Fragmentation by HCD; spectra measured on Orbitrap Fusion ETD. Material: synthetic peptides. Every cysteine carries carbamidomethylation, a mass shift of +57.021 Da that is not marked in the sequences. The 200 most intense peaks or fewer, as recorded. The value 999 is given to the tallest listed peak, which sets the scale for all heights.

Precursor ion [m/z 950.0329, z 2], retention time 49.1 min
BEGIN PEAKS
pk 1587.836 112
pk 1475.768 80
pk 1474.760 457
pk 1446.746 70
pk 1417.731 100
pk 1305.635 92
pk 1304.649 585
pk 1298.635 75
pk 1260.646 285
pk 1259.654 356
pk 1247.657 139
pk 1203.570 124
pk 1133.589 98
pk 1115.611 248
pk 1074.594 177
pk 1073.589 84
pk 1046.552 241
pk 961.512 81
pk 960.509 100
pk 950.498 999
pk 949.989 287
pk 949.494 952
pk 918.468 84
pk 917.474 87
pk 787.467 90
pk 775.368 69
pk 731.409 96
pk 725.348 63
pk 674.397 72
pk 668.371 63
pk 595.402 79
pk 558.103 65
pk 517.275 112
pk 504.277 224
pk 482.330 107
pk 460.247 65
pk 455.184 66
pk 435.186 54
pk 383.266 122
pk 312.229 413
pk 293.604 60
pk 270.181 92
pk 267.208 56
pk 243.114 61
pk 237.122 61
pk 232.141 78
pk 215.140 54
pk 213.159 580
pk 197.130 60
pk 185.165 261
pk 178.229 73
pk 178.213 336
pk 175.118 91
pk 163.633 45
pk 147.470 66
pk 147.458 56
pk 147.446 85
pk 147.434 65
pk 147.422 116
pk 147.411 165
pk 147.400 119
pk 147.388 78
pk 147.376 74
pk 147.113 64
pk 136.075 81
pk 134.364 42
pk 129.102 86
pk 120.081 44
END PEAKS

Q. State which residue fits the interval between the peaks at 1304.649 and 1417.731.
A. That is a gap of 113.082, so it matches leucine or isoleucine (L/I) (residue mass 113.084).

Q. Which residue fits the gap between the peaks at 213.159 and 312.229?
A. The interval measures 99.070 and matches valine (V), residue mass 99.068.

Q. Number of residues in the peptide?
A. Length: 19 residues.

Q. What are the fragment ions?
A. 175.118 [y1], 185.165 [a2], 213.159 [b2], 270.181 [internal VIG], 312.229 [b3], 383.266 [internal LVIG], 482.330 [b5], 504.277 [y4], 674.397 [y6], 787.467 [y7], 1046.552 [y10], 1133.589 [y11], 1304.649 [y13], 1305.635 [y13 M+1], 1417.731 [y14], 1474.760 [y15], 1475.768 [y15 M+1], 1587.836 [y16]

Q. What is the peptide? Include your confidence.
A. VLVIGLGNSGSDIAVELSR - 0.99